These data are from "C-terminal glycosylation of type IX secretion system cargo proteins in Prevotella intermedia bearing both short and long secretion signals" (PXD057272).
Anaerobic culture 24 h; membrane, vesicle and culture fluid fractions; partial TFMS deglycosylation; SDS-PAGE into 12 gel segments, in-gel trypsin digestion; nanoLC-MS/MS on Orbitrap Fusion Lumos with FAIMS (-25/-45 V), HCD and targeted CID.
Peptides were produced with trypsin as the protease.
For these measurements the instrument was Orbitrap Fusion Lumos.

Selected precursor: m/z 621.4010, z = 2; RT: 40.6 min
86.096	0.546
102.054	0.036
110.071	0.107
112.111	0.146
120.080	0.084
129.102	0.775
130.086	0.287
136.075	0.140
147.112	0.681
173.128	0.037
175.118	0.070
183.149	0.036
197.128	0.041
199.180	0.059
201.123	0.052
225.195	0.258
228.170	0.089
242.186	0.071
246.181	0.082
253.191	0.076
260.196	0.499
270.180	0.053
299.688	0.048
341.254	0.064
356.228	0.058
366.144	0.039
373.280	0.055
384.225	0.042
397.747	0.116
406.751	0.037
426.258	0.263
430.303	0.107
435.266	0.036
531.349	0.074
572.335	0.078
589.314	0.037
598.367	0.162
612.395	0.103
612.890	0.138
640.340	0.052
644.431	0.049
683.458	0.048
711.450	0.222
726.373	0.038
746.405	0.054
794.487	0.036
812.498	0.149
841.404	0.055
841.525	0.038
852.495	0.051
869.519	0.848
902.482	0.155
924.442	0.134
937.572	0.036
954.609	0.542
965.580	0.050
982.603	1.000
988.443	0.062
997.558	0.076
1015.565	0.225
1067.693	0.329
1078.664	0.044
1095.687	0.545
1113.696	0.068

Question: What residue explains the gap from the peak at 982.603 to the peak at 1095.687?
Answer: Gap of 113.084 observed, consistent with residue mass 113.084 for leucine or isoleucine (L/I).

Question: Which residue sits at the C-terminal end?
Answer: K (lysine).

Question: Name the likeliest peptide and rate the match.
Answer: RINTILTGLLK
Est. probability: 99%
Lower-ranked matches: none

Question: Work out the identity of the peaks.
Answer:
b9: 982.603
b8: 869.519
y1-H2O: 129.102
y1: 147.112
Imm-L/I: 86.096
b10: 1095.687
a9: 954.609
y2: 260.196
a10: 1067.693
y1-NH3: 130.086
b8-H2O^2: 426.258
b6: 711.450
b5: 598.367
b7: 812.498
precursor-NH3^2: 612.890
b7-H2O^2: 397.747
y4: 430.303
precursor-H2O^2: 612.395
y5: 531.349
y2-H2O: 242.186
b6^2: 356.228
y3: 373.280
b8-NH3: 852.495
b9-NH3: 965.580
y6: 644.431
b5^2: 299.688
a6: 683.458
b10-NH3: 1078.664
a8: 841.525
b7^2: 406.751
b7-H2O: 794.487
b8^2: 435.266
Another precursor seems to contribute: VKIGELEIDVK (2+), giving b2 228.170, y2 246.181, b3 341.254, y8 902.482, b9 997.558, y9 1015.565